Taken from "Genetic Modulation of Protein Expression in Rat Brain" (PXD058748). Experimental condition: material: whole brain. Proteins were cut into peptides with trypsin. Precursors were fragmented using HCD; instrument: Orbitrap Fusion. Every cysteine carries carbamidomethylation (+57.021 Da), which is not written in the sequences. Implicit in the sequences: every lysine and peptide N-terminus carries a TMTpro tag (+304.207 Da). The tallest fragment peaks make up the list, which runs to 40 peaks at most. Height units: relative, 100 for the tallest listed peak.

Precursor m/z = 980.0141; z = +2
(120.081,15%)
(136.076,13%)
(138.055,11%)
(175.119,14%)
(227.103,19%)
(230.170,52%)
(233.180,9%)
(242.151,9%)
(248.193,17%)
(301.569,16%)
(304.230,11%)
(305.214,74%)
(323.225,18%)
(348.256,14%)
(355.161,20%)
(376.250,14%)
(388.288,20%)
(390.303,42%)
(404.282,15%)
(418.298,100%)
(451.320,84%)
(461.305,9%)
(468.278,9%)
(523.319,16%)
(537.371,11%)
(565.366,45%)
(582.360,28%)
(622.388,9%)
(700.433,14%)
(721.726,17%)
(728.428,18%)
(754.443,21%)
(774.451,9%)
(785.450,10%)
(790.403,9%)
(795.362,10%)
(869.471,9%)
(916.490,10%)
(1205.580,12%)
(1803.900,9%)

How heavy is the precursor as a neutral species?
Neutral mass: 1958.014 Da; formula: (m/z − 1.00728) × 2.

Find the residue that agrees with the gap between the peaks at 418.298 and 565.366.
Observed 147.068, residue mass 147.068, matched to phenylalanine (F).

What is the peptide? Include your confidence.
LFYGMSSDTAMK (99%)

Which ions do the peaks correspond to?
{"451.32": "y1", "582.36": "y2", "754.44": "y4", "869.47": "y5", "418.30": "b1", "565.37": "b2", "728.43": "b3", "785.45": "b4", "916.49": "b5", "1205.58": "b8", "390.30": "a1", "537.37": "a2", "700.43": "a3", "120.08": "immonium F", "136.08": "immonium Y", "305.21": "cleaved tag"}

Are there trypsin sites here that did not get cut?
It has none.

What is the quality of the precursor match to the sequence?
The calculated value is m/z 980.0142, and the resulting error is -0.1 ppm.

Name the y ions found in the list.
y1, y2, y4 and y5.

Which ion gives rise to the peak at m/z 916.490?
It is b5 at m/z 916.490: the first 5 residues (LFYGM), charge 1+.